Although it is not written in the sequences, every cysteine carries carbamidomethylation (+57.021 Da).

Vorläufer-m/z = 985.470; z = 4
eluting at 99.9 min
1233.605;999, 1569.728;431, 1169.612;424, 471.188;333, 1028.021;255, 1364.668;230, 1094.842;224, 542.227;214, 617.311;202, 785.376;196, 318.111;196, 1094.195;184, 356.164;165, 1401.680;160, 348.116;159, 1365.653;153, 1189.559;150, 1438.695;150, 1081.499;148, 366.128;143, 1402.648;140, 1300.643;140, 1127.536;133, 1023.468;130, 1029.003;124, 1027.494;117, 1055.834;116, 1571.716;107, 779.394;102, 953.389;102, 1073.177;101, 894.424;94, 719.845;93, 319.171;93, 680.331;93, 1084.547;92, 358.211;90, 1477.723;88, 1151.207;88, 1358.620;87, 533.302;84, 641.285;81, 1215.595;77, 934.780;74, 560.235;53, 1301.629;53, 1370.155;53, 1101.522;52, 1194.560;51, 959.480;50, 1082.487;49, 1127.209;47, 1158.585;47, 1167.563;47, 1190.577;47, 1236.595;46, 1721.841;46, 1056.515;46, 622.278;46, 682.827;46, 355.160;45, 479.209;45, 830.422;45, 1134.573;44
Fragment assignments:
319.17	y3
533.30	y5
680.33	y6
779.39	y7
894.42	y8
1023.47	y9
1233.61	y11
617.31	y11^2+
1364.67	y12
682.83	y12^2+
1477.72	y13
1721.84	y15
1401.68	y24^2+
934.78	y24^3+
1055.83	y27^3+
1094.20	y28^3+
1127.21	y29^3+
560.24	b5
1236.60	b32^3+
1169.61	y11-64
1215.60	y11-18
1300.64	y12-64
356.16	b3-18
471.19	b4-18
542.23	b5-18
641.29	b6-18
1571.72	b27-18^2+
318.11	internal-MDA
348.12	internal-DSY-18
358.21	internal-PFL
366.13	internal-DSY
479.21	internal-DSYI
1127.54	y29^3+ M+1
Leading candidate: ELMDAVDSYIPNPDREEDKPFLMPIEDVM(ox)TISGR - 90%
Modified residues: oxidation on M29
Formula: C170H268N42O59S3
Theoretical neutral mass: 3937.8424 Da
Backbone bonds with an ion: 15 of 33

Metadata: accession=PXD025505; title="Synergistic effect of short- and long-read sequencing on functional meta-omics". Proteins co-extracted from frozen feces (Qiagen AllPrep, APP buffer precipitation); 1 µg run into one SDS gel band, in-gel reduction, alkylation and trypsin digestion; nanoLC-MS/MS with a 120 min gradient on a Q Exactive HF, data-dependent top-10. Sample conditions: organism: human gut metagenome; material: feces; clinical group: healthy; extract: protein fraction from sequential DNA/RNA/protein extraction, in-gel tryptic digest. Protease for the digest: trypsin. Recorded on Q Exactive HF.